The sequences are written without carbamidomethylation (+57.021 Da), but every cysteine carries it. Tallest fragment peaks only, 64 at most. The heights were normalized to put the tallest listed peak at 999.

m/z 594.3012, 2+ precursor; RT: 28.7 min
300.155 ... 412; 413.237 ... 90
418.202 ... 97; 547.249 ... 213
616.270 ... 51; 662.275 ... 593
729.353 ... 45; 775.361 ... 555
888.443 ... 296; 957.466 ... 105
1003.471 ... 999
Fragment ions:
418.202	y4
547.249	y5 +E
662.275	y6 +D
775.361	y7 +I
888.443	y8 +L
1003.471	y9 +D
300.155	b3 +AID
413.237	b4 +L
Leading candidate: AIDLIDEAGS[Formyl]R
Confidence: 0.85
Mods: formylation on S10
Precursor mass error: +4.1 ppm
Bond coverage: 6 of 10
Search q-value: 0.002

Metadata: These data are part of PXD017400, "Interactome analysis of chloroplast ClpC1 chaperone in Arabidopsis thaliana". The origin of the sample is Arabidopsis thaliana. Recorded for this sample: material: rosette leaf, StrepTactin affinity eluate. The digest was prepared with trypsin. Analysis was carried out on Q Exactive.